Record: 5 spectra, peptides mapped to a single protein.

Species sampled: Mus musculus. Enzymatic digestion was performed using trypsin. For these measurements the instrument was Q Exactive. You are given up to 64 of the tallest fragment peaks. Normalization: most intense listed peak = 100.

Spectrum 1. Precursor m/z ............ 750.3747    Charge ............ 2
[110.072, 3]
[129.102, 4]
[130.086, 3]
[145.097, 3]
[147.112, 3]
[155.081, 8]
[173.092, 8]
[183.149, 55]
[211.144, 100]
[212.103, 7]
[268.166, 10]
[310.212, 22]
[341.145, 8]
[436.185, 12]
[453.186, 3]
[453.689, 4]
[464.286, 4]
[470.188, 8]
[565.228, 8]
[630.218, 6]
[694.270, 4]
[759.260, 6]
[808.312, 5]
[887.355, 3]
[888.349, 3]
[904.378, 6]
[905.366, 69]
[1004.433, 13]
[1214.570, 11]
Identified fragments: [(147.112, "y1"), (436.185, "y3"), (565.228, "y4"), (694.270, "y5"), (808.312, "y6"), (905.366, "y7"), (453.186, "y7^2"), (1004.433, "y8"), (1214.570, "y10"), (173.092, "b2"), (129.102, "y1-18"), (130.086, "y1-17"), (887.355, "y7-18"), (155.081, "b2-18"), (268.166, "b3-18"), (145.097, "a2"), (183.149, "int. IP-28"), (211.144, "int. IP"), (212.103, "int. PN"), (310.212, "int. PLV"), (341.145, "int. PNE"), (470.188, "int. PNEE"), (630.218, "int. PNEEC(cam)"), (759.260, "int. PNEEC(cam)Q(deam)")]
Candidate sequences:
#1 ATIPLVPNEEC(cam)Q(deam)K, almost certain, 99%

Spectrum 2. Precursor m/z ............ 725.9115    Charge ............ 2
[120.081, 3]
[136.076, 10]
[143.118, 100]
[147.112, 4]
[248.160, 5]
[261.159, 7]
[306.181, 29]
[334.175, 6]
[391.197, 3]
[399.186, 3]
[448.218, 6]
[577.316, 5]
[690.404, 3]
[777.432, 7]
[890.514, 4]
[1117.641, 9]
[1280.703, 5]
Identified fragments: [(147.112, "y1"), (248.160, "y2"), (577.316, "y5"), (690.404, "y6"), (777.432, "y7"), (890.514, "y8"), (1117.641, "y11"), (1280.703, "y12"), (334.175, "b2"), (391.197, "b3"), (448.218, "b4"), (143.118, "a1"), (306.181, "a2"), (136.076, "immonium Y")]
Candidate sequences:
#1 (cam)-IYGGILSLSEITK, highly likely, 90%

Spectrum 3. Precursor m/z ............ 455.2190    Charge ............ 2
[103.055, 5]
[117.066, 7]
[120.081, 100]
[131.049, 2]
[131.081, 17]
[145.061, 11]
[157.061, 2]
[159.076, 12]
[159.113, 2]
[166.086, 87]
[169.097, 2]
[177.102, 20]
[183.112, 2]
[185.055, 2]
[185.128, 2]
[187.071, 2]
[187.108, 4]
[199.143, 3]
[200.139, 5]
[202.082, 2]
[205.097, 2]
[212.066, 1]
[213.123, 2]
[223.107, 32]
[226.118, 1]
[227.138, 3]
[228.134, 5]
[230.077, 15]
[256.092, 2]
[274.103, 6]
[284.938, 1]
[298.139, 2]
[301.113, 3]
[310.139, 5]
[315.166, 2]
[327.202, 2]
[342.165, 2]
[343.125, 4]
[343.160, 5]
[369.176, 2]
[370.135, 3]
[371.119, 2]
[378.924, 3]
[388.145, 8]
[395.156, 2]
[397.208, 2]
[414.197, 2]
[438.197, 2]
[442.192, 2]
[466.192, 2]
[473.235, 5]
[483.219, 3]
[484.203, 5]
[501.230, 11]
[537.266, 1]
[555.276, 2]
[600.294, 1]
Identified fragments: [(166.086, "y1"), (223.107, "y2"), (310.139, "y3"), (159.076, "b2"), (274.103, "b3"), (388.145, "b4"), (501.230, "b5"), (600.294, "b6"), (205.097, "y2-18"), (256.092, "b3-18"), (370.135, "b4-18"), (371.119, "b4-17"), (483.219, "b5-18"), (484.203, "b5-17"), (131.081, "a2"), (473.235, "a5"), (117.066, "int. SG-28"), (145.061, "int. SG"), (159.113, "int. VS-28"), (169.097, "int. VS-18"), (187.071, "int. AD"), (187.108, "int. VS"), (200.139, "int. NL-28"), (202.082, "int. DN-28"), (228.134, "int. NL"), (230.077, "int. DN"), (301.113, "int. ADN"), (327.202, "int. NLV"), (343.160, "int. DNL"), (414.197, "int. ADNL"), (120.081, "immonium F")]
Candidate sequences:
#1 SADNLVSGF, almost certain, 99%

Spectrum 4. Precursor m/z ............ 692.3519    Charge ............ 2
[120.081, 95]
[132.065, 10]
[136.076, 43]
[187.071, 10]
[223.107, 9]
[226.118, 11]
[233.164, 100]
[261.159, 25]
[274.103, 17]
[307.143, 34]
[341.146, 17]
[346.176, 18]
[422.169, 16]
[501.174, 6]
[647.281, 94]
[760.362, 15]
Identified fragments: [(307.143, "y2"), (422.169, "y3"), (647.281, "y5"), (760.362, "y6"), (261.159, "b2"), (233.164, "a2"), (226.118, "int. PQ"), (341.146, "int. PQD"), (501.174, "int. PQDC(cam)"), (120.081, "immonium F"), (136.076, "immonium Y")]
Candidate sequences:
#1 FIYSLLPQDC(cam)K, almost certain, 99%

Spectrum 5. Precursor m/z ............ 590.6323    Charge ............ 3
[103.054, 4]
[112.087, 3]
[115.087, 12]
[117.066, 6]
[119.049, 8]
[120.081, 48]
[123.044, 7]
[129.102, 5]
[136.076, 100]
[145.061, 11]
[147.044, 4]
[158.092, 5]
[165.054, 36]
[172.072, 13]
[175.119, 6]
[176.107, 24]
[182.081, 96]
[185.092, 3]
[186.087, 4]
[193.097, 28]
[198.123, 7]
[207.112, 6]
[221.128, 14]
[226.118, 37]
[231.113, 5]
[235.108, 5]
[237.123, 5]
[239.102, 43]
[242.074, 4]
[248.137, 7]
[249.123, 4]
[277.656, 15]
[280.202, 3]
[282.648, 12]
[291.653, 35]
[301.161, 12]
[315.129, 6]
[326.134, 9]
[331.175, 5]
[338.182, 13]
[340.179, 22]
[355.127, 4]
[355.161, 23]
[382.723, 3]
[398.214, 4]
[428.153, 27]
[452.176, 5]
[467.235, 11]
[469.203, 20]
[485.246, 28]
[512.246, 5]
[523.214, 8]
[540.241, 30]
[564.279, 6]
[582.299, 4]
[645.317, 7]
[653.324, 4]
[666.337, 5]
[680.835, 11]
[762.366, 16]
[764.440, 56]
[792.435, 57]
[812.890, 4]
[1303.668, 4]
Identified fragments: [(182.081, "y1"), (239.102, "y2"), (326.134, "y3"), (145.061, "b2"), (301.161, "b3"), (398.214, "b4"), (485.246, "b5"), (582.299, "b6"), (291.653, "b6^2"), (340.179, "b7^2"), (792.435, "b8"), (666.337, "b13^2"), (467.235, "b5-18"), (282.648, "b6-18^2"), (331.175, "b7-18^2"), (117.066, "a2"), (764.440, "a8"), (158.092, "int. NA-28"), (185.092, "int. PS"), (186.087, "int. NA"), (198.123, "int. PQ-28"), (226.118, "int. PQ"), (315.129, "int. ENA"), (355.161, "int. PQE"), (469.203, "int. PQEN"), (540.241, "int. PQENA"), (653.324, "int. PQENAI"), (112.087, "immonium R-17"), (136.076, "immonium Y")]
Candidate sequences:
#1 SGRPSPPIPQENAISGY, almost certain, 99%

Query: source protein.
Plasma kallikrein (Klkb1, P26262).

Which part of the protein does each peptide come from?
SADNLVSGF (181-189), SGRPSPPIPQENAISGY (263-279), FIYSLLPQDCK (331-341), IYGGILSLSEITK (447-459), ATIPLVPNEECQK (538-550).

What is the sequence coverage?
The peptides include 63 of the 638 residues of the protein (10%).